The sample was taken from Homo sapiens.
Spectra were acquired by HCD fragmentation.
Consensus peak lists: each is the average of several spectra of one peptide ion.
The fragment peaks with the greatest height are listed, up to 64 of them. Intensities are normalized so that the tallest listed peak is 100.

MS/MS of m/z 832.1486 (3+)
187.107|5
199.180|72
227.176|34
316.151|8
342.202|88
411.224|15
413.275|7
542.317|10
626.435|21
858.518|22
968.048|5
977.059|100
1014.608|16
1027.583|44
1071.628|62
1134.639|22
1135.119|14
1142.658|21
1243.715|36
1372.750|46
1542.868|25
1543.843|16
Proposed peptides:
1. LLDVTPLSLGIETAGGVMTPLIKR, high, 99%
PTMs: none
Molecular formula: C112H196N28O33S
Calculated monoisotopic mass: 2493.4240 Da
Intensity explained: 92%
Bonds covered: 12 of 23
Matched peaks:
187.107|5 [unknown]
199.180|72 [a(2)]
227.176|34 [b(2)]
316.151|8 [internal DVT]
342.202|88 [b(3)]
411.224|15 [unknown]
413.275|7 [unknown]
542.317|10 [b(5)]
626.435|21 [y(5)]
858.518|22 [y(7)]
968.048|5 [y(19)-H2O++]
977.059|100 [y(19)++]
1014.608|16 [y(9)]
1027.583|44 [y(20)++]
1071.628|62 [y(10)]
1134.639|22 [y(22)++]
1135.119|14 [unknown]
1142.658|21 [y(11)]
1243.715|36 [y(12)]
1372.750|46 [y(13)]
1542.868|25 [y(15)]
1543.843|16 [unknown]